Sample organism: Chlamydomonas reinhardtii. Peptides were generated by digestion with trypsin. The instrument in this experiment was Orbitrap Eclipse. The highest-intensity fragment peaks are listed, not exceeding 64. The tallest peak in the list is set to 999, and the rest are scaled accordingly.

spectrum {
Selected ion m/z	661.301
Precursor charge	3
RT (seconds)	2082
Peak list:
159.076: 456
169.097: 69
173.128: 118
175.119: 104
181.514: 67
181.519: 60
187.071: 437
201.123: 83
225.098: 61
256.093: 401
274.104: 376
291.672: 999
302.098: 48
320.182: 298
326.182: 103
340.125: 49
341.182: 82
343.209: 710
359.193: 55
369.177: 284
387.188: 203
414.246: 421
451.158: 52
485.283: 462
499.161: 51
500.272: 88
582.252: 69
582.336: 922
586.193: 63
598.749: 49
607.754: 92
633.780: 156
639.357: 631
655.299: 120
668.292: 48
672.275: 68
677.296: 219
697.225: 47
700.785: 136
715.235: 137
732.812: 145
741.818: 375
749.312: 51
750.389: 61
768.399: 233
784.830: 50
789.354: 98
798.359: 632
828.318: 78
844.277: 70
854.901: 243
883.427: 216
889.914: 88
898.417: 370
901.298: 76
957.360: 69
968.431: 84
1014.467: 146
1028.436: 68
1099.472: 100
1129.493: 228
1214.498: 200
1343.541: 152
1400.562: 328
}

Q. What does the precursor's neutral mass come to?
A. 1980.881 Da, from (m/z − 1.00728) × 3.

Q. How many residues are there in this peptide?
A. Number of residues: 19.

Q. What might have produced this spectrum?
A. DASLIESHDMDEGPAAPAR
Estimated probability: 0.99
Other contenders: none found

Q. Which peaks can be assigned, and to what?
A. [(175.119, "y1 +R"), (343.209, "y3 +PA"), (414.246, "y4 +A"), (485.283, "y5 +A"), (582.336, "y6 +P"), (291.672, "y6++"), (639.357, "y7 +G"), (320.182, "y7++"), (768.399, "y8 +E"), (883.427, "y9 +D"), (1014.467, "y10 +M"), (1129.493, "y11 +D"), (633.780, "y12++ +H"), (677.296, "y13++ +S"), (741.818, "y14++ +E"), (798.359, "y15++ +I"), (854.901, "y16++ +L"), (898.417, "y17++ +S"), (187.071, "b2 +DA"), (274.104, "b3 +S"), (387.188, "b4 +L"), (500.272, "b5 +I"), (968.431, "b9"), (1099.472, "b10 +M"), (1214.498, "b11 +D"), (607.754, "b11++"), (1343.541, "b12 +E"), (672.275, "b12++"), (1400.562, "b13 +G"), (700.785, "b13++"), (749.312, "b14++ +P"), (784.830, "b15++ +A"), (326.182, "y3-NH3"), (750.389, "y8-H2O"), (668.292, "y13-H2O++"), (732.812, "y14-H2O++"), (789.354, "y15-H2O++"), (256.093, "b3-H2O"), (369.177, "b4-H2O"), (598.749, "b11-H2O++"), (159.076, "a2"), (359.193, "a4"), (655.299, "prec-H2O+++"), (169.097, "PA internal"), (173.128, "SL-CO internal"), (201.123, "SL internal"), (225.098, "SH internal"), (302.098, "DEG internal"), (340.125, "SHD internal"), (499.161, "HDMD internal")]